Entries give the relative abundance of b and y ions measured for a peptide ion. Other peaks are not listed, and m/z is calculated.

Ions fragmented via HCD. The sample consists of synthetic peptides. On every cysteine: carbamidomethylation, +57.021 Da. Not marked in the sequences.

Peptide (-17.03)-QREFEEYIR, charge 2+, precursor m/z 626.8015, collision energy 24
175.119(999) = y1,
268.140(529) = b2,
288.203(130) = y2,
397.183(210) = b3,
451.266(719) = y3,
580.309(589) = y4,
673.294(410) = b5,
709.352(260) = y5,
802.337(519) = b6,
856.420(260) = y6,
965.400(270) = b7,
985.463(420) = y7,
1078.484(709) = b8

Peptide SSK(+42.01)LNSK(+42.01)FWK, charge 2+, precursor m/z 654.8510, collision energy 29
147.113(180) = y1,
175.071(70) = b2,
333.192(280) = y2,
345.177(519) = b3,
458.261(90) = b4,
480.261(250) = y3,
567.819(300) = y8²⁺,
572.304(30) = b5,
611.335(50) = y9²⁺,
650.366(110) = y4,
659.336(20) = b6,
737.398(300) = y5,
829.441(10) = b7,
851.441(999) = y6,
964.525(889) = y7,
976.510(20) = b8,
1134.631(130) = y8,
1162.589(10) = b9

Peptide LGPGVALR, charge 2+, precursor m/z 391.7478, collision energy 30
171.113(60) = b2,
175.119(80) = y1,
288.203(30) = y2,
306.695(999) = y6²⁺,
325.187(30) = b4,
335.206(60) = y7²⁺,
359.240(250) = y3,
458.309(170) = y4,
515.330(829) = y5,
612.383(260) = y6,
669.404(420) = y7

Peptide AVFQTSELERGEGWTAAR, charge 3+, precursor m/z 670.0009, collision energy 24
171.113(250) = b2,
175.119(40) = y1,
317.193(10) = y3,
318.181(80) = b3,
418.241(30) = y4,
446.240(20) = b4,
502.257(50) = y9²⁺,
547.287(50) = b5,
566.778(50) = y10²⁺,
581.299(20) = b10²⁺,
623.320(80) = y11²⁺,
661.342(200) = y6,
674.331(20) = b12²⁺,
687.842(90) = y12²⁺,
731.358(360) = y13²⁺,
781.882(999) = y14²⁺,
790.384(30) = y7,
845.911(470) = y15²⁺,
846.405(350) = b15²⁺,
847.406(50) = y8,
876.446(20) = b8,
917.442(10) = b17²⁺,
919.445(799) = y16²⁺

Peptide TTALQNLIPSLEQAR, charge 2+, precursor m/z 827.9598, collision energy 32
175.119(20) = y1,
203.103(30) = b2,
246.156(10) = y2,
274.140(120) = b3,
374.215(40) = y3,
387.224(50) = b4,
503.257(20) = y4,
515.282(20) = b5,
616.341(10) = y5,
629.325(30) = b6,
703.373(30) = y6,
742.409(60) = b7,
800.426(999) = y7,
913.510(270) = y8,
1026.594(110) = y9,
1140.637(190) = y10,
1268.696(100) = y11,
1381.780(10) = y12

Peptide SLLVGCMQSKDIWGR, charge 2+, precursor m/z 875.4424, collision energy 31
175.119(91) = y1,
201.123(590) = b2,
232.140(136) = y2,
314.207(772) = b3,
413.276(91) = b4,
418.220(227) = y3,
531.304(272) = y4,
640.797(136) = y10²⁺,
646.331(182) = y5,
669.308(590) = y11²⁺,
718.842(681) = y12²⁺,
774.426(91) = y6,
775.384(681) = y13²⁺,
831.926(91) = y14²⁺,
861.458(272) = y7,
989.516(272) = y8,
1120.557(272) = y9,
1219.581(91) = b11,
1280.587(182) = y10,
1332.665(91) = b12,
1337.609(999) = y11,
1436.677(318) = y12

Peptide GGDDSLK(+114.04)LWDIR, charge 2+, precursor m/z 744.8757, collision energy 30
115.050(30) = b2,
175.119(170) = y1,
230.077(100) = b3,
288.203(999) = y2,
345.104(110) = b4,
403.230(330) = y3,
432.136(120) = b5,
472.769(40) = y6²⁺,
529.311(50) = y7²⁺,
545.220(100) = b6,
572.827(30) = y8²⁺,
589.309(529) = y4,
630.341(40) = y9²⁺,
687.854(260) = y10²⁺,
702.393(749) = y5,
716.365(80) = y11²⁺,
787.358(190) = b7,
900.442(130) = b8,
944.531(599) = y6,
1057.615(160) = y7,
1086.521(60) = b9,
1144.647(130) = y8,
1201.548(60) = b10,
1259.674(30) = y9,
1314.632(10) = b11,
1374.701(10) = y10

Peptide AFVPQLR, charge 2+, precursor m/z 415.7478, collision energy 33
175.119(130) = y1,
219.113(350) = b2,
257.161(150) = y4²⁺,
288.203(30) = y2,
416.262(100) = y3,
513.314(999) = y4,
612.383(240) = y5,
759.451(20) = y6

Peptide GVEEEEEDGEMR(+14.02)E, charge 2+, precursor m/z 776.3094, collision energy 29
148.060(20) = y1,
157.097(480) = b2,
286.140(270) = b3,
318.177(170) = y2,
415.182(180) = b4,
449.218(340) = y3,
544.225(150) = b5,
569.222(10) = y9²⁺,
578.260(100) = y4,
633.743(20) = y10²⁺,
635.282(679) = y5,
673.268(90) = b6,
698.264(70) = y11²⁺,
750.309(789) = y6,
802.310(40) = b7,
879.351(759) = y7,
917.337(20) = b8,
1008.394(999) = y8,
1103.401(20) = b10,
1137.436(849) = y9,
1266.479(579) = y10,
1395.522(250) = y11

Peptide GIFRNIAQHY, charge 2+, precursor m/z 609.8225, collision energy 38
171.113(40) = b2,
182.081(70) = y1,
318.181(20) = b3,
319.140(440) = y2,
351.208(20) = b6²⁺,
474.282(80) = b4,
518.236(30) = y4,
588.325(140) = b5,
701.409(150) = b6,
772.446(470) = b7,
900.505(999) = b8,
1048.532(20) = y8

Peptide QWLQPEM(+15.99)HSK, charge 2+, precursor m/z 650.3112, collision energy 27
147.113(50) = y1,
234.145(40) = y2,
315.145(210) = b2,
428.229(210) = b3,
518.239(50) = y4,
556.288(50) = b4,
744.334(999) = y6,
872.393(60) = y7,
985.477(260) = y8